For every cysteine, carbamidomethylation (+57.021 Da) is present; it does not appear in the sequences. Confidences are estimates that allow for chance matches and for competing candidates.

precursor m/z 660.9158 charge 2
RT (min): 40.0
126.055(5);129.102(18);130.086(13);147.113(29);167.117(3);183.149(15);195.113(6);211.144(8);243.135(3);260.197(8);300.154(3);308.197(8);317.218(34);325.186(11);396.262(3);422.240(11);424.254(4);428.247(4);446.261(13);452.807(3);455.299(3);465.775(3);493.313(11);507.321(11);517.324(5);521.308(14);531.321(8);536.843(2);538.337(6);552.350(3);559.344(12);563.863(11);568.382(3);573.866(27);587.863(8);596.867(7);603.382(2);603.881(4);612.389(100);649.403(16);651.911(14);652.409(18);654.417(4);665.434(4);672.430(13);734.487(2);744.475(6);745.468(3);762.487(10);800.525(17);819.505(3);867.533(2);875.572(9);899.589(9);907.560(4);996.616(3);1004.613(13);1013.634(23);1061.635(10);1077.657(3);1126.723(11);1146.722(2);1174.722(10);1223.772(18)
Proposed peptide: PPINVKIIEGLK (very strong, 99%)
Chemical formula: C62H109N15O16; Monoisotopic mass: 1319.8177 Da; Share of listed intensity explained: 89%; Observed mass: 1319.817 Da; Residues the ladder does not order: none
Identified fragments: 129.102 y1-H2O+ | 130.086 y1-NH3+ | 147.113 y1+ | 167.117 a2+ | 183.149 internal PI-CO | 195.113 b2+ | 211.144 internal PI | 243.135 internal IE | 260.197 y2+ | 300.154 internal IEG | 308.197 b3+ | 317.218 y3+ | 325.186 internal PIN | 422.240 b4+ | 424.254 internal PINV | 428.247 y4-H2O+ | 446.261 y4+ | 455.299 internal INVK | 493.313 a5+ | 507.321 y9++ | 521.308 b5+ | 531.321 b10++ | 552.350 internal PINVK | 559.344 y5+ | 563.863 y10++ | 587.863 b11++ | 603.382 y11-H2O++ | 603.881 y11-NH3++ | 612.389 y11++ | 649.403 b6+ | 651.911 precursor-H2O++ | 652.409 precursor-H2O++ isotope | 654.417 y6-H2O+ | 665.434 internal PINVKI | 672.430 y6+ | 734.487 a7+ | 744.475 b7-H2O+ | 745.468 b7-NH3+ | 762.487 b7+ | 800.525 y7+ | 875.572 b8+ | 899.589 y8+ | 996.616 y9-NH3+ | 1004.613 b9+ | 1013.634 y9+ | 1061.635 b10+ | 1126.723 y10+ | 1146.722 a11+ | 1174.722 b11+ | 1223.772 y11+

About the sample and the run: Precursor fragmentation: HCD. These are synthetic peptides, not a digest.